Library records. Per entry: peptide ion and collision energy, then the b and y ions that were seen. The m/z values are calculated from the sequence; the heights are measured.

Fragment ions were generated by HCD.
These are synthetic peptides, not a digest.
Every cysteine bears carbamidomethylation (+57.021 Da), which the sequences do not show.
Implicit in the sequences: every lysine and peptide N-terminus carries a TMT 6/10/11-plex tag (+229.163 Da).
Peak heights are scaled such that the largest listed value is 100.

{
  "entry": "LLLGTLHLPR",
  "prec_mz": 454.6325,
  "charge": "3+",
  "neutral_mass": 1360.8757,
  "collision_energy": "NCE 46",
  "peaks": [
  {"mz": 175.119, "intensity": 52.0, "annotation": "y1"},
  {"mz": 261.661, "intensity": 15.0, "annotation": "y4(2+)"},
  {"mz": 272.172, "intensity": 59.0, "annotation": "y2"},
  {"mz": 343.254, "intensity": 100.0, "annotation": "b1"},
  {"mz": 385.256, "intensity": 34.0, "annotation": "y3"},
  {"mz": 456.338, "intensity": 91.0, "annotation": "b2"},
  {"mz": 522.315, "intensity": 29.0, "annotation": "y4"},
  {"mz": 569.422, "intensity": 28.0, "annotation": "b3"},
  {"mz": 626.444, "intensity": 34.0, "annotation": "b4"},
  {"mz": 635.399, "intensity": 5.0, "annotation": "y5"},
  {"mz": 727.492, "intensity": 8.0, "annotation": "b5"},
  {"mz": 736.446, "intensity": 1.0, "annotation": "y6"},
  {"mz": 793.468, "intensity": 3.0, "annotation": "y7"},
  {"mz": 906.552, "intensity": 1.0, "annotation": "y8"}
]
}

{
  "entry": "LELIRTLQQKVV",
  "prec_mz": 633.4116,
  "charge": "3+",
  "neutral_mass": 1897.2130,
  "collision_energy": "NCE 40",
  "peaks": [
  {"mz": 217.155, "intensity": 3.0, "annotation": "y2"},
  {"mz": 343.254, "intensity": 31.3, "annotation": "b1"},
  {"mz": 427.787, "intensity": 22.4, "annotation": "b5(2+)"},
  {"mz": 472.297, "intensity": 49.2, "annotation": "b2"},
  {"mz": 478.311, "intensity": 3.0, "annotation": "b6(2+)"},
  {"mz": 574.413, "intensity": 34.3, "annotation": "y3"},
  {"mz": 585.381, "intensity": 100.0, "annotation": "b3"},
  {"mz": 598.882, "intensity": 10.4, "annotation": "b8(2+)"},
  {"mz": 600.885, "intensity": 3.0, "annotation": "y8(2+)"},
  {"mz": 657.427, "intensity": 7.5, "annotation": "y9(2+)"},
  {"mz": 662.911, "intensity": 11.9, "annotation": "b9(2+)"},
  {"mz": 698.465, "intensity": 29.9, "annotation": "b4"},
  {"mz": 702.471, "intensity": 28.4, "annotation": "y4"},
  {"mz": 713.969, "intensity": 25.4, "annotation": "y10(2+)"},
  {"mz": 778.490, "intensity": 23.9, "annotation": "y11(2+)"},
  {"mz": 830.530, "intensity": 17.9, "annotation": "y5"},
  {"mz": 943.614, "intensity": 10.4, "annotation": "y6"},
  {"mz": 1044.661, "intensity": 11.9, "annotation": "y7"},
  {"mz": 1196.756, "intensity": 4.5, "annotation": "b8"},
  {"mz": 1324.815, "intensity": 4.5, "annotation": "b9"}
]
}

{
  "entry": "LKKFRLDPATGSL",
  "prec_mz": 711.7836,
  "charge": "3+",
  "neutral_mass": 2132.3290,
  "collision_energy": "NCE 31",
  "peaks": [
  {"mz": 132.102, "intensity": 8.9, "annotation": "y1"},
  {"mz": 219.134, "intensity": 11.1, "annotation": "y2"},
  {"mz": 276.155, "intensity": 2.2, "annotation": "y3"},
  {"mz": 377.203, "intensity": 4.4, "annotation": "y4"},
  {"mz": 545.293, "intensity": 35.5, "annotation": "y6"},
  {"mz": 795.029, "intensity": 100.0, "annotation": "b7(2+)"},
  {"mz": 879.074, "intensity": 8.9, "annotation": "b9(2+)"},
  {"mz": 929.598, "intensity": 6.7, "annotation": "b10(2+)"},
  {"mz": 958.108, "intensity": 11.1, "annotation": "b11(2+)"},
  {"mz": 1001.624, "intensity": 6.7, "annotation": "b12(2+)"}
]
}

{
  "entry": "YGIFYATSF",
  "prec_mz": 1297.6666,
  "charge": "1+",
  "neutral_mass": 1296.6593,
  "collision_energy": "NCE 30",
  "peaks": [
  {"mz": 393.234, "intensity": 22.0, "annotation": "b1"},
  {"mz": 450.255, "intensity": 51.0, "annotation": "b2"},
  {"mz": 563.339, "intensity": 89.0, "annotation": "b3"},
  {"mz": 710.407, "intensity": 100.0, "annotation": "b4"},
  {"mz": 873.471, "intensity": 71.0, "annotation": "b5"},
  {"mz": 944.508, "intensity": 55.0, "annotation": "b6"},
  {"mz": 1045.556, "intensity": 31.0, "annotation": "b7"},
  {"mz": 1132.588, "intensity": 9.0, "annotation": "b8"}
]
}

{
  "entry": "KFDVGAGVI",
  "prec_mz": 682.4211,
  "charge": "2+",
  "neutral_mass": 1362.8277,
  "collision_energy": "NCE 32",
  "peaks": [
  {"mz": 132.102, "intensity": 2.0, "annotation": "y1"},
  {"mz": 231.170, "intensity": 3.0, "annotation": "y2"},
  {"mz": 474.800, "intensity": 9.0, "annotation": "b4(2+)"},
  {"mz": 503.310, "intensity": 14.0, "annotation": "b5(2+)"},
  {"mz": 538.829, "intensity": 28.0, "annotation": "b6(2+)"},
  {"mz": 567.340, "intensity": 100.0, "annotation": "b7(2+)"},
  {"mz": 587.428, "intensity": 3.0, "annotation": "b1"},
  {"mz": 616.874, "intensity": 80.0, "annotation": "b8(2+)"},
  {"mz": 849.523, "intensity": 4.0, "annotation": "b3"},
  {"mz": 948.592, "intensity": 2.0, "annotation": "b4"},
  {"mz": 1005.613, "intensity": 2.0, "annotation": "b5"},
  {"mz": 1076.651, "intensity": 2.0, "annotation": "b6"},
  {"mz": 1133.672, "intensity": 4.0, "annotation": "b7"}
]
}

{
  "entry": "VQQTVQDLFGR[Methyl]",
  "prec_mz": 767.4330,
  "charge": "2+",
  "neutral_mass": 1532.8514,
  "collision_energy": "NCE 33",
  "peaks": [
  {"mz": 189.135, "intensity": 29.0, "annotation": "y1"},
  {"mz": 246.156, "intensity": 7.0, "annotation": "y2"},
  {"mz": 329.239, "intensity": 75.0, "annotation": "b1"},
  {"mz": 393.224, "intensity": 11.0, "annotation": "y3"},
  {"mz": 457.297, "intensity": 33.0, "annotation": "b2"},
  {"mz": 475.259, "intensity": 1.0, "annotation": "y8(2+)"},
  {"mz": 506.309, "intensity": 100.0, "annotation": "y4"},
  {"mz": 585.356, "intensity": 19.0, "annotation": "b3"},
  {"mz": 621.336, "intensity": 7.0, "annotation": "y5"},
  {"mz": 686.403, "intensity": 18.0, "annotation": "b4"},
  {"mz": 749.394, "intensity": 11.0, "annotation": "y6"},
  {"mz": 785.472, "intensity": 26.0, "annotation": "b5"},
  {"mz": 848.462, "intensity": 8.0, "annotation": "y7"},
  {"mz": 913.530, "intensity": 8.0, "annotation": "b6"},
  {"mz": 949.510, "intensity": 12.0, "annotation": "y8"},
  {"mz": 1028.557, "intensity": 50.0, "annotation": "b7"},
  {"mz": 1077.569, "intensity": 11.0, "annotation": "y9"},
  {"mz": 1141.641, "intensity": 11.0, "annotation": "b8"},
  {"mz": 1205.627, "intensity": 29.0, "annotation": "y10"},
  {"mz": 1288.710, "intensity": 4.0, "annotation": "b9"},
  {"mz": 1345.731, "intensity": 9.0, "annotation": "b10"}
]
}

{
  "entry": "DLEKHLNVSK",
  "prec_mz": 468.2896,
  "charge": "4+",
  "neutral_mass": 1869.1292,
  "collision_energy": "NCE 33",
  "peaks": [
  {"mz": 345.197, "intensity": 5.0, "annotation": "b1"},
  {"mz": 361.218, "intensity": 45.0, "annotation": "b5(3+)"},
  {"mz": 376.276, "intensity": 16.0, "annotation": "y1"},
  {"mz": 398.913, "intensity": 18.0, "annotation": "b6(3+)"},
  {"mz": 428.612, "intensity": 3.0, "annotation": "y7(3+)"},
  {"mz": 436.927, "intensity": 66.0, "annotation": "b7(3+)"},
  {"mz": 458.281, "intensity": 3.0, "annotation": "b2"},
  {"mz": 463.308, "intensity": 71.0, "annotation": "y2"},
  {"mz": 463.785, "intensity": 10.0, "annotation": "y6(2+)"},
  {"mz": 469.950, "intensity": 12.0, "annotation": "b8(3+)"},
  {"mz": 472.794, "intensity": 86.0, "annotation": "b4(2+)"},
  {"mz": 498.961, "intensity": 2.0, "annotation": "b9(3+)"},
  {"mz": 509.320, "intensity": 3.0, "annotation": "y9(3+)"},
  {"mz": 541.324, "intensity": 100.0, "annotation": "b5(2+)"},
  {"mz": 562.376, "intensity": 26.0, "annotation": "y3"},
  {"mz": 587.324, "intensity": 6.0, "annotation": "b3"},
  {"mz": 597.866, "intensity": 9.0, "annotation": "b6(2+)"},
  {"mz": 654.887, "intensity": 9.0, "annotation": "b7(2+)"},
  {"mz": 676.419, "intensity": 33.0, "annotation": "y4"},
  {"mz": 704.422, "intensity": 1.0, "annotation": "b8(2+)"},
  {"mz": 789.503, "intensity": 3.0, "annotation": "y5"}
]
}

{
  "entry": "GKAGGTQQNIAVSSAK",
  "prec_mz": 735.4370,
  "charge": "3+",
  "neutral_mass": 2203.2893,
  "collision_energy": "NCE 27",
  "peaks": [
  {"mz": 322.728, "intensity": 1.0, "annotation": "b2(2+)"},
  {"mz": 358.247, "intensity": 1.0, "annotation": "b3(2+)"},
  {"mz": 376.276, "intensity": 12.0, "annotation": "y1"},
  {"mz": 386.758, "intensity": 1.0, "annotation": "b4(2+)"},
  {"mz": 415.268, "intensity": 2.0, "annotation": "b5(2+)"},
  {"mz": 447.313, "intensity": 10.0, "annotation": "y2"},
  {"mz": 465.792, "intensity": 4.0, "annotation": "b6(2+)"},
  {"mz": 529.822, "intensity": 14.0, "annotation": "b7(2+)"},
  {"mz": 534.345, "intensity": 16.0, "annotation": "y3"},
  {"mz": 593.851, "intensity": 32.0, "annotation": "b8(2+)"},
  {"mz": 621.377, "intensity": 52.0, "annotation": "y4"},
  {"mz": 637.867, "intensity": 2.0, "annotation": "y10(2+)"},
  {"mz": 644.450, "intensity": 2.0, "annotation": "b2"},
  {"mz": 650.872, "intensity": 100.0, "annotation": "b9(2+)"},
  {"mz": 707.414, "intensity": 44.0, "annotation": "b10(2+)"},
  {"mz": 715.487, "intensity": 2.0, "annotation": "b3"},
  {"mz": 720.445, "intensity": 32.0, "annotation": "y5"},
  {"mz": 742.933, "intensity": 40.0, "annotation": "b11(2+)"},
  {"mz": 772.508, "intensity": 1.0, "annotation": "b4"},
  {"mz": 791.482, "intensity": 49.0, "annotation": "y6"},
  {"mz": 792.467, "intensity": 28.0, "annotation": "b12(2+)"},
  {"mz": 829.530, "intensity": 2.0, "annotation": "b5"},
  {"mz": 835.983, "intensity": 3.0, "annotation": "b13(2+)"},
  {"mz": 904.567, "intensity": 9.0, "annotation": "y7"},
  {"mz": 930.577, "intensity": 3.0, "annotation": "b6"},
  {"mz": 1018.609, "intensity": 7.0, "annotation": "y8"},
  {"mz": 1058.636, "intensity": 5.0, "annotation": "b7"},
  {"mz": 1146.668, "intensity": 3.0, "annotation": "y9"},
  {"mz": 1186.694, "intensity": 3.0, "annotation": "b8"},
  {"mz": 1300.737, "intensity": 5.0, "annotation": "b9"},
  {"mz": 1413.821, "intensity": 1.0, "annotation": "b10"},
  {"mz": 1484.859, "intensity": 1.0, "annotation": "b11"}
]
}

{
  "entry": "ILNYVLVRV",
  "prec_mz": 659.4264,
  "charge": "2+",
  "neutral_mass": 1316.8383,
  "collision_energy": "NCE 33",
  "peaks": [
  {"mz": 118.086, "intensity": 2.0, "annotation": "y1"},
  {"mz": 274.187, "intensity": 9.0, "annotation": "y2"},
  {"mz": 343.254, "intensity": 70.0, "annotation": "b1"},
  {"mz": 373.256, "intensity": 4.0, "annotation": "y3"},
  {"mz": 456.338, "intensity": 26.0, "annotation": "b2"},
  {"mz": 486.340, "intensity": 9.0, "annotation": "y4"},
  {"mz": 570.381, "intensity": 24.0, "annotation": "b3"},
  {"mz": 585.408, "intensity": 10.0, "annotation": "y5"},
  {"mz": 600.887, "intensity": 100.0, "annotation": "b8(2+)"},
  {"mz": 733.445, "intensity": 43.0, "annotation": "b4"},
  {"mz": 748.472, "intensity": 12.0, "annotation": "y6"},
  {"mz": 832.513, "intensity": 59.0, "annotation": "b5"},
  {"mz": 862.515, "intensity": 36.0, "annotation": "y7"},
  {"mz": 945.597, "intensity": 46.0, "annotation": "b6"},
  {"mz": 975.599, "intensity": 74.0, "annotation": "y8"},
  {"mz": 1044.666, "intensity": 18.0, "annotation": "b7"}
]
}

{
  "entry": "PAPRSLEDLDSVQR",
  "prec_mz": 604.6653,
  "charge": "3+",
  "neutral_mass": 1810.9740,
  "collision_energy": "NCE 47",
  "peaks": [
  {"mz": 175.119, "intensity": 100.0, "annotation": "y1"},
  {"mz": 303.178, "intensity": 11.0, "annotation": "y2"},
  {"mz": 326.211, "intensity": 12.0, "annotation": "b4(2+)"},
  {"mz": 327.223, "intensity": 3.0, "annotation": "b1"},
  {"mz": 369.727, "intensity": 4.0, "annotation": "b5(2+)"},
  {"mz": 398.260, "intensity": 68.0, "annotation": "b2"},
  {"mz": 402.246, "intensity": 7.0, "annotation": "y3"},
  {"mz": 426.269, "intensity": 2.0, "annotation": "b6(2+)"},
  {"mz": 489.278, "intensity": 74.0, "annotation": "y4"},
  {"mz": 490.790, "intensity": 9.0, "annotation": "b7(2+)"},
  {"mz": 495.313, "intensity": 2.0, "annotation": "b3"},
  {"mz": 548.303, "intensity": 45.0, "annotation": "b8(2+)"},
  {"mz": 604.305, "intensity": 11.0, "annotation": "y5"},
  {"mz": 604.845, "intensity": 4.0, "annotation": "b9(2+)"},
  {"mz": 662.359, "intensity": 24.0, "annotation": "b10(2+)"},
  {"mz": 705.875, "intensity": 2.0, "annotation": "b11(2+)"},
  {"mz": 717.389, "intensity": 17.0, "annotation": "y6"},
  {"mz": 819.438, "intensity": 2.0, "annotation": "b13(2+)"},
  {"mz": 832.416, "intensity": 6.0, "annotation": "y7"},
  {"mz": 961.458, "intensity": 4.0, "annotation": "y8"},
  {"mz": 1074.543, "intensity": 2.0, "annotation": "y9"},
  {"mz": 1095.600, "intensity": 4.0, "annotation": "b8"},
  {"mz": 1161.575, "intensity": 3.0, "annotation": "y10"},
  {"mz": 1323.711, "intensity": 2.0, "annotation": "b10"}
]
}

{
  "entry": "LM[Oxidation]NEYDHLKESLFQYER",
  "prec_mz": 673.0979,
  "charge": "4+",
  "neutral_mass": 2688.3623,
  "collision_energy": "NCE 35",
  "peaks": [
  {"mz": 175.119, "intensity": 32.9, "annotation": "y1"},
  {"mz": 304.162, "intensity": 2.7, "annotation": "y2"},
  {"mz": 343.254, "intensity": 16.4, "annotation": "b1"},
  {"mz": 467.225, "intensity": 11.0, "annotation": "y3"},
  {"mz": 490.290, "intensity": 12.3, "annotation": "b2"},
  {"mz": 560.309, "intensity": 30.1, "annotation": "y11(3+)"},
  {"mz": 574.766, "intensity": 16.4, "annotation": "b7(2+)"},
  {"mz": 583.308, "intensity": 11.0, "annotation": "b10(3+)"},
  {"mz": 595.283, "intensity": 16.4, "annotation": "y4"},
  {"mz": 598.651, "intensity": 5.5, "annotation": "y12(3+)"},
  {"mz": 604.333, "intensity": 19.2, "annotation": "b3"},
  {"mz": 612.318, "intensity": 9.6, "annotation": "b11(3+)"},
  {"mz": 631.308, "intensity": 2.7, "annotation": "b8(2+)"},
  {"mz": 650.013, "intensity": 4.1, "annotation": "b12(3+)"},
  {"mz": 653.005, "intensity": 2.7, "annotation": "y13(3+)"},
  {"mz": 699.036, "intensity": 4.1, "annotation": "b13(3+)"},
  {"mz": 714.888, "intensity": 100.0, "annotation": "y9(2+)"},
  {"mz": 733.375, "intensity": 26.0, "annotation": "b4"},
  {"mz": 741.722, "intensity": 4.1, "annotation": "b14(3+)"},
  {"mz": 742.352, "intensity": 41.1, "annotation": "y5"},
  {"mz": 771.430, "intensity": 90.4, "annotation": "y10(2+)"},
  {"mz": 839.091, "intensity": 1.4, "annotation": "b16(3+)"},
  {"mz": 839.959, "intensity": 50.7, "annotation": "y11(2+)"},
  {"mz": 855.436, "intensity": 16.4, "annotation": "y6"},
  {"mz": 896.439, "intensity": 6.8, "annotation": "b5"},
  {"mz": 897.473, "intensity": 43.8, "annotation": "y12(2+)"},
  {"mz": 942.468, "intensity": 28.8, "annotation": "y7"},
  {"mz": 979.004, "intensity": 17.8, "annotation": "y13(2+)"},
  {"mz": 1011.465, "intensity": 37.0, "annotation": "b6"},
  {"mz": 1043.526, "intensity": 2.7, "annotation": "y14(2+)"},
  {"mz": 1071.510, "intensity": 24.7, "annotation": "y8"},
  {"mz": 1100.547, "intensity": 4.1, "annotation": "y15(2+)"},
  {"mz": 1428.768, "intensity": 1.4, "annotation": "y9"}
]
}

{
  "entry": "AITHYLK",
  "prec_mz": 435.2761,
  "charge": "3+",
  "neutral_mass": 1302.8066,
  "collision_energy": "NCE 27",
  "peaks": [
  {"mz": 301.207, "intensity": 3.0, "annotation": "b1"},
  {"mz": 326.703, "intensity": 100.0, "annotation": "b4(2+)"},
  {"mz": 376.276, "intensity": 65.0, "annotation": "y1"},
  {"mz": 395.245, "intensity": 14.0, "annotation": "y4(2+)"},
  {"mz": 408.234, "intensity": 43.0, "annotation": "b5(2+)"},
  {"mz": 414.291, "intensity": 11.0, "annotation": "b2"},
  {"mz": 445.768, "intensity": 1.0, "annotation": "y5(2+)"},
  {"mz": 464.776, "intensity": 7.0, "annotation": "b6(2+)"},
  {"mz": 489.360, "intensity": 100.0, "annotation": "y2"},
  {"mz": 502.311, "intensity": 1.0, "annotation": "y6(2+)"},
  {"mz": 515.339, "intensity": 59.0, "annotation": "b3"},
  {"mz": 652.423, "intensity": 74.0, "annotation": "y3"},
  {"mz": 789.482, "intensity": 2.0, "annotation": "y4"},
  {"mz": 815.461, "intensity": 1.0, "annotation": "b5"}
]
}

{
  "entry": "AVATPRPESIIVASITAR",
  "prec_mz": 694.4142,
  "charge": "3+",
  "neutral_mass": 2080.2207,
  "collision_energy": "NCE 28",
  "peaks": [
  {"mz": 175.119, "intensity": 39.3, "annotation": "y1"},
  {"mz": 301.207, "intensity": 14.3, "annotation": "b1"},
  {"mz": 400.276, "intensity": 14.3, "annotation": "b2"},
  {"mz": 413.261, "intensity": 100.0, "annotation": "b6(2+)"},
  {"mz": 471.313, "intensity": 7.1, "annotation": "b3"},
  {"mz": 526.309, "intensity": 42.8, "annotation": "b8(2+)"},
  {"mz": 547.320, "intensity": 7.1, "annotation": "y5"},
  {"mz": 569.825, "intensity": 10.7, "annotation": "b9(2+)"},
  {"mz": 572.361, "intensity": 25.0, "annotation": "b4"},
  {"mz": 618.357, "intensity": 21.4, "annotation": "y6"},
  {"mz": 626.367, "intensity": 17.9, "annotation": "b10(2+)"},
  {"mz": 628.864, "intensity": 7.1, "annotation": "y12(2+)"},
  {"mz": 682.909, "intensity": 32.2, "annotation": "b11(2+)"},
  {"mz": 717.425, "intensity": 25.0, "annotation": "y7"},
  {"mz": 732.443, "intensity": 10.7, "annotation": "b12(2+)"},
  {"mz": 755.441, "intensity": 10.7, "annotation": "y14(2+)"},
  {"mz": 767.961, "intensity": 14.3, "annotation": "b13(2+)"},
  {"mz": 811.477, "intensity": 21.4, "annotation": "b14(2+)"},
  {"mz": 830.509, "intensity": 17.9, "annotation": "y8"},
  {"mz": 841.483, "intensity": 21.4, "annotation": "y16(2+)"},
  {"mz": 868.019, "intensity": 10.7, "annotation": "b15(2+)"},
  {"mz": 891.018, "intensity": 32.2, "annotation": "y17(2+)"},
  {"mz": 918.543, "intensity": 10.7, "annotation": "b16(2+)"},
  {"mz": 954.062, "intensity": 14.3, "annotation": "b17(2+)"},
  {"mz": 1030.625, "intensity": 25.0, "annotation": "y10"},
  {"mz": 1256.721, "intensity": 28.6, "annotation": "y12"}
]
}

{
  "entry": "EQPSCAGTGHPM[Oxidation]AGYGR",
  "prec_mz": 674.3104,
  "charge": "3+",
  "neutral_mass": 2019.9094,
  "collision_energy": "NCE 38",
  "peaks": [
  {"mz": 175.119, "intensity": 21.2, "annotation": "y1"},
  {"mz": 232.140, "intensity": 5.8, "annotation": "y2"},
  {"mz": 359.213, "intensity": 34.6, "annotation": "b1"},
  {"mz": 384.179, "intensity": 11.5, "annotation": "y7(2+)"},
  {"mz": 395.204, "intensity": 3.8, "annotation": "y3"},
  {"mz": 452.225, "intensity": 19.2, "annotation": "y4"},
  {"mz": 487.271, "intensity": 100.0, "annotation": "b2"},
  {"mz": 523.262, "intensity": 38.5, "annotation": "y5"},
  {"mz": 584.324, "intensity": 7.7, "annotation": "b3"},
  {"mz": 627.790, "intensity": 5.8, "annotation": "b10(2+)"},
  {"mz": 670.298, "intensity": 7.7, "annotation": "y6"},
  {"mz": 671.356, "intensity": 25.0, "annotation": "b4"},
  {"mz": 676.317, "intensity": 13.5, "annotation": "b11(2+)"},
  {"mz": 767.350, "intensity": 28.9, "annotation": "y7"},
  {"mz": 831.387, "intensity": 28.9, "annotation": "b5"},
  {"mz": 902.424, "intensity": 19.2, "annotation": "b6"},
  {"mz": 904.409, "intensity": 3.8, "annotation": "y8"},
  {"mz": 959.445, "intensity": 25.0, "annotation": "b7"},
  {"mz": 961.431, "intensity": 3.8, "annotation": "y9"},
  {"mz": 1060.493, "intensity": 21.2, "annotation": "b8"},
  {"mz": 1062.479, "intensity": 3.8, "annotation": "y10"},
  {"mz": 1117.515, "intensity": 44.2, "annotation": "b9"},
  {"mz": 1119.500, "intensity": 5.8, "annotation": "y11"},
  {"mz": 1254.573, "intensity": 3.8, "annotation": "b10"}
]
}